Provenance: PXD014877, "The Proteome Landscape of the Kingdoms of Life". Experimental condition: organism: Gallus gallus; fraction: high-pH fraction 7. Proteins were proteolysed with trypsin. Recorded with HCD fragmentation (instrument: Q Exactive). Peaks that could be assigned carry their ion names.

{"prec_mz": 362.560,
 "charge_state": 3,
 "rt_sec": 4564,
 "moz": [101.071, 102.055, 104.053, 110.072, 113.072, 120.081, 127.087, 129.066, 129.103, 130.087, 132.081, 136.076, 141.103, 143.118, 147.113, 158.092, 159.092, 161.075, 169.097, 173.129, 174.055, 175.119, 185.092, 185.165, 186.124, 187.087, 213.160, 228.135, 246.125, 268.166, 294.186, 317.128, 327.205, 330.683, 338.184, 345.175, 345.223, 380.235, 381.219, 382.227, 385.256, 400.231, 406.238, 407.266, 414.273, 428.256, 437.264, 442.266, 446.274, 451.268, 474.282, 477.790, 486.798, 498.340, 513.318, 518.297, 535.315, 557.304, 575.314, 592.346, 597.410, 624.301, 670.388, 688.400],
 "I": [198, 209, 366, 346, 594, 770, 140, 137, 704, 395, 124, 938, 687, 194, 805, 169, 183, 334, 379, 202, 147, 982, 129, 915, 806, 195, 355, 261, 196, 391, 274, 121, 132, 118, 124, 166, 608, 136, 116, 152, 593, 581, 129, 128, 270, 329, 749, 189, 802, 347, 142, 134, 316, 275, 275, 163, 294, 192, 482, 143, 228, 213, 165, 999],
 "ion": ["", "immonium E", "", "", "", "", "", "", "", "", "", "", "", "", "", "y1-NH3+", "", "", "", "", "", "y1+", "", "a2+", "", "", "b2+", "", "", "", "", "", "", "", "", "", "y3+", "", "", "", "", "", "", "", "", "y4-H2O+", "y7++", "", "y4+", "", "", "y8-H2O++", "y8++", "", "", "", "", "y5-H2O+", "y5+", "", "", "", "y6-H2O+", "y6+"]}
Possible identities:
1) LVK[+57.0215]LETGLR: 90%
PTMs: carbamidomethylation on K3 | Formula: C48H88N14O14 | Cleavages seen: 7 of 8 | Measured neutral mass: 1084.658 Da | Order not shown by the fragments: G7-L8